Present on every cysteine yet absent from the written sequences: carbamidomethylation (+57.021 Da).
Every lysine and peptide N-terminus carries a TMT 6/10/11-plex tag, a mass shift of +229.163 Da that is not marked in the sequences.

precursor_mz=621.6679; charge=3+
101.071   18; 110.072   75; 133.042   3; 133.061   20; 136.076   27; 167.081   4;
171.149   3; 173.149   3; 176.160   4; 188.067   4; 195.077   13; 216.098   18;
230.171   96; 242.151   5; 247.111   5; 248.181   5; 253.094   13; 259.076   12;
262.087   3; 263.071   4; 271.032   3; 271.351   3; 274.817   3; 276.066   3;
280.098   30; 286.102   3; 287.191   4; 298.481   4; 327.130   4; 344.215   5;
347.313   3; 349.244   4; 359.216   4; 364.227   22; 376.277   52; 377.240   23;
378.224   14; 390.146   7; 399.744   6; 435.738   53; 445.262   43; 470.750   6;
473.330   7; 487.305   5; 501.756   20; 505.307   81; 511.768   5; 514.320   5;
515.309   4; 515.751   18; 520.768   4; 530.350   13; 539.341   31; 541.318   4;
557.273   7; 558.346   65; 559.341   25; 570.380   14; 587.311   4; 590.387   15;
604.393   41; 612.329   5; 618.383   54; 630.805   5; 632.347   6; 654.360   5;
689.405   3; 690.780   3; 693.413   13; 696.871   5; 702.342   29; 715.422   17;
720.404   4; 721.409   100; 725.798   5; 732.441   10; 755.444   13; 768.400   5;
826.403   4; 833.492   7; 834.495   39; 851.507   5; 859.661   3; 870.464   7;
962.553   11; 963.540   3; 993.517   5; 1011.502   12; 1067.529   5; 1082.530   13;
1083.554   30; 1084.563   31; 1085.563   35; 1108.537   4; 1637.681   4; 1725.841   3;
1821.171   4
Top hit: FQLHDCTQVEK, 0.99
Modified residues: only the fixed ones; Molecular formula: C76[13C]8H133N19[15N]2O24S; Intensity explained: 42%; Cleavages seen: 9 of 10; Species: Homo sapiens; Order not fixed by the main ion series: V9-E10
Ion assignments: tag ion at 230.171; b2+ at 505.307; H immonium at 110.072; b3+ at 618.383; b5++ at 435.738; y1+ at 376.277; y3+ at 604.393; b1+ at 377.240; Q immonium at 101.071; b6++ at 515.751; y4-NH3+ at 715.422; a3+ at 590.387; b4++ at 378.224; b4+ at 755.444; y4+ at 732.441; b7-H2O++ at 557.273; internal CTQ at 390.146; y5+ at 833.492; b5+ at 870.464; y2-H2O+ at 487.305; y6+ at 993.517; a1+ at 349.244; y7+ at 1108.537; C(cam) immonium at 133.042

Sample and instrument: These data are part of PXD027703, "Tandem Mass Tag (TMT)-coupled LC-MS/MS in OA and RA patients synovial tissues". Sampled organism(s): Homo sapiens. Experimental condition: run type: fraction series; material: synovial tissue; mixed groups: rheumatoid arthritis pools and osteoarthritis pools; extract: high pH reversed-phase peptide fraction. The sample was digested using trypsin. Instrument = Q Exactive; fragmentation = HCD.